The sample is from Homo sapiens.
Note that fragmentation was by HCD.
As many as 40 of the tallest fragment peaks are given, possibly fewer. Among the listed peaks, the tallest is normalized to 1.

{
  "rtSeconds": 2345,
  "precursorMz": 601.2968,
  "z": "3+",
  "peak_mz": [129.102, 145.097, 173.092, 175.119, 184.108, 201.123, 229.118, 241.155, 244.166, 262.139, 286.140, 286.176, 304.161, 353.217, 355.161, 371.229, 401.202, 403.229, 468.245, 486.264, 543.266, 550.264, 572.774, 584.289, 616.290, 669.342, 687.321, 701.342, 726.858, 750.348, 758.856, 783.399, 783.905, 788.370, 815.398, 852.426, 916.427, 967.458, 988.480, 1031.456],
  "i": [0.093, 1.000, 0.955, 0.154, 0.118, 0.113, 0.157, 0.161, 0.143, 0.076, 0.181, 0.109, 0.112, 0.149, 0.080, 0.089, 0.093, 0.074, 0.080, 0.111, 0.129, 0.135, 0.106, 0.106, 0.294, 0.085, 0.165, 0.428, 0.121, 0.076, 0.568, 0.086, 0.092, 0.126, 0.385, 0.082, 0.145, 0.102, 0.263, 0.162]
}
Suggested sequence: TAIDGLSLDQTHM(ox)VER (0.99)
Modifications: oxidation on M13; Formula: C74H124N22O28S; Precursor error: +0.5 ppm; From protein: Exostosin-2 (EXT2, Q93063); Species: Homo sapiens; Observed mass: 1800.869 Da; Order not fixed by the main ion series: T1-A2, G5-L6
Peak annotations: a(2) = 145.097 | b(2) = 173.092 | y(13)^2 = 758.856 | y(12)^2 = 701.342 | y(14)^2 = 815.398 | y(10)^2 = 616.290 | int. IDG = 286.140 | y(5) = 687.321 | y(8) = 1031.456 | int. ID = 229.118 | y(1) = 175.119 | y(7) = 916.427 | y(4) = 550.264 | y(6) = 788.370 | y(13)-CH4SO^2 = 726.858 | int. LS = 201.123 | y(2) = 304.161 | y(4)-CH4SO = 486.264 | b(3) = 286.176 | y(10)-CH4SO^2 = 584.289 | y(9)^2 = 572.774 | y(8)-CH4SO = 967.458 | b(4) = 401.202 | y(14)-CH4SO^2 isotope = 783.905 | int. GLSL = 371.229 | y(14)-CH4SO^2 = 783.399 | y(12)-CH4SO^2 = 669.342 | y(7)-CH4SO = 852.426 | y(13)-NH3^2 = 750.348 | y(3) = 403.229